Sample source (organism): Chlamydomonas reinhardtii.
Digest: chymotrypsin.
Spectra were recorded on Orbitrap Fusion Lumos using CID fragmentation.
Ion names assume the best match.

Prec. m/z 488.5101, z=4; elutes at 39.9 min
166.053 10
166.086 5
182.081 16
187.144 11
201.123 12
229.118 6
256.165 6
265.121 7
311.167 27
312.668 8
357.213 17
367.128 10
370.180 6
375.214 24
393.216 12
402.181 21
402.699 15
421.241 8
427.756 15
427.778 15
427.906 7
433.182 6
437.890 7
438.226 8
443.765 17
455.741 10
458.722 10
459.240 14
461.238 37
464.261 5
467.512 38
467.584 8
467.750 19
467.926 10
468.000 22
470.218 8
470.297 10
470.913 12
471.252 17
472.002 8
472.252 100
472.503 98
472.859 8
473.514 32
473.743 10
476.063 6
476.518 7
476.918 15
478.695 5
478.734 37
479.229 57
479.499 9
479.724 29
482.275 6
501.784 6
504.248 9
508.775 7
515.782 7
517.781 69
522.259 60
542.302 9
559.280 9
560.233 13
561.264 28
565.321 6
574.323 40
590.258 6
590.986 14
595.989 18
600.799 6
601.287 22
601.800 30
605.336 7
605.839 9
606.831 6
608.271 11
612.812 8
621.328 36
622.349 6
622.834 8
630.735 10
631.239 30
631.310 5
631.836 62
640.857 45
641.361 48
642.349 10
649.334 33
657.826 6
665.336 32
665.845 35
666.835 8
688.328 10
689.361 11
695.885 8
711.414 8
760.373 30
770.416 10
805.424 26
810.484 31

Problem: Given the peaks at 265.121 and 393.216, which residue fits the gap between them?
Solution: The spacing comes out at 128.095. That corresponds to lysine (K), residue mass 128.095.

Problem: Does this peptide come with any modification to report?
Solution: Yes. The peptide carries the following: carbamidomethylation on C1 and oxidation on M16.

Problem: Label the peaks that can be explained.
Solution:
- y1, 166.053
- y2-64, 201.123
- y2, 265.121
- y5(2+), 311.167
- internal-KDI, 357.213
- y6(2+), 375.214
- y3, 393.216
- b6(2+), 402.699
- b7(2+), 459.240
- y8(2+), 461.238
- y12(3+), 464.261
- internal-KDIL, 470.297
- y4-18, 504.248
- y9-18(2+), 508.775
- b8(2+), 515.782
- y9(2+), 517.781
- y4, 522.259
- b4, 561.264
- y10-18(2+), 565.321
- y10(2+), 574.323
- b15(3+), 595.989
- b10(2+), 601.800
- y5, 621.328
- y11-18(2+), 622.834
- y11(2+), 631.836
- b11(2+), 665.845
- b5, 689.361
- y12(2+), 695.885

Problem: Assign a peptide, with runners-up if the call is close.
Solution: C[Carbamidomethyl]RLMKDILGDKVEKVM[Oxidation] (prob. 99%)

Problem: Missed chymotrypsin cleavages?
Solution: 2 in total, after L3 and L8.